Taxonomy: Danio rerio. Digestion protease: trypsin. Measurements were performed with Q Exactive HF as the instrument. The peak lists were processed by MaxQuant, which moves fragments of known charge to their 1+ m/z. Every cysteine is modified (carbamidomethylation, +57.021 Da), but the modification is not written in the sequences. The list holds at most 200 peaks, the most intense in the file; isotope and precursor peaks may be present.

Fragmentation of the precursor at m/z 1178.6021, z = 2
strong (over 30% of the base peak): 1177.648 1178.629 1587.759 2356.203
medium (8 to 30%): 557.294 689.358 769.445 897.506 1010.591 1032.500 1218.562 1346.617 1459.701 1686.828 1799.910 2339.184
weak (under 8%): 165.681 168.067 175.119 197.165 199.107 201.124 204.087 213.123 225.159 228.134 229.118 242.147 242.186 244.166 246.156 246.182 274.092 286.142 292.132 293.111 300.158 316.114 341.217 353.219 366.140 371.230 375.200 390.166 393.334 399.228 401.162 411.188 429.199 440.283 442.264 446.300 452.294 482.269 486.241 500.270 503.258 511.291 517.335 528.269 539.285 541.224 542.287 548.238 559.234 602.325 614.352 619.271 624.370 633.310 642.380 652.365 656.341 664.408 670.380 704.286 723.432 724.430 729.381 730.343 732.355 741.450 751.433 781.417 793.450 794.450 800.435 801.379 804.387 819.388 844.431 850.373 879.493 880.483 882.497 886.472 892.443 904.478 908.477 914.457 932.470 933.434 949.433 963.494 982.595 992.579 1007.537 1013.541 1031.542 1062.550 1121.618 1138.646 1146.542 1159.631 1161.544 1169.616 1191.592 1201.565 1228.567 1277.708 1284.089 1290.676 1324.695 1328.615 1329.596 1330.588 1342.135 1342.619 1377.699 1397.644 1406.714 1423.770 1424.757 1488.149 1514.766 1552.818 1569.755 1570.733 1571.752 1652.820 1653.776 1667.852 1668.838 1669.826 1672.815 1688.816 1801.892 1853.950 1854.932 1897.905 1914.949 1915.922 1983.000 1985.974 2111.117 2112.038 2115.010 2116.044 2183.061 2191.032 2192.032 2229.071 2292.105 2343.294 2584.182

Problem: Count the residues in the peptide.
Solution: It has 21 residues.

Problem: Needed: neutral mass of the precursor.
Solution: 2355.190 Da [(m/z − 1.00728) × 2].

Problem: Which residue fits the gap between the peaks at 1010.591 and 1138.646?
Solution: Gap 128.055: glutamine (Q), residue mass 128.059.

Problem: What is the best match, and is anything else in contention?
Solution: KLEADLVQIQGEVEDSVQEAR
Reliability: confident, 99%

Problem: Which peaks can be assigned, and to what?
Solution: [(2356.203, "precursor"), (1587.759, "y14"), (1346.617, "y12"), (1218.562, "y11"), (1459.701, "y13"), (769.445, "b7"), (1686.828, "y15"), (1010.591, "b9"), (1799.910, "y16"), (897.506, "b8"), (689.358, "y6"), (557.294, "b5"), (1032.500, "y9"), (1138.646, "b10"), (670.380, "b6"), (1329.596, "y12-NH3"), (933.434, "y8"), (1570.733, "y14-NH3"), (1985.974, "y18"), (804.387, "y7"), (1161.544, "y10"), (246.156, "y2"), (1667.852, "b15"), (741.450, "a7"), (1914.949, "y17"), (175.119, "y1"), (642.380, "a6"), (1324.695, "b12"), (371.230, "b3"), (503.258, "y4"), (442.264, "b4"), (880.483, "b8-NH3"), (539.285, "b5-H2O"), (429.199, "internal LEAD"), (375.200, "y3"), (1328.615, "y12-H2O"), (992.579, "b9-H2O"), (751.433, "b7-H2O"), (1423.770, "b13"), (201.124, "internal DL-CO"), (1569.755, "y14-H2O"), (652.365, "b6-H2O"), (353.219, "b3-H2O"), (1552.818, "b14"), (242.186, "b2"), (602.325, "y5"), (982.595, "a9"), (229.118, "internal DL"), (1121.618, "b10-NH3"), (316.114, "internal EAD"), (879.493, "b8-H2O"), (1897.905, "y17-NH3"), (300.158, "internal ADL"), (1853.950, "b17"), (2115.010, "y19"), (228.134, "internal VQ"), (286.142, "internal GEV"), (225.159, "b2-NH3"), (341.217, "internal LVQ")]

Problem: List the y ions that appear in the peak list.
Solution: y1, y2, y3, y4, y5, y6, y7, y8, y9, y10, y11, y12, y13, y14, y15, y16, y17, y18 and y19.

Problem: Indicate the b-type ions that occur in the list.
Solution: b2, b3, b4, b5, b6, b7, b8, b9, b10, b12, b13, b14, b15 and b17.

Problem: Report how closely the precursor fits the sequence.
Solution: Using the theoretical m/z of 1178.6032, one obtains an error of -0.9 ppm.

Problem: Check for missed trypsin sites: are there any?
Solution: 1 altogether: after K1.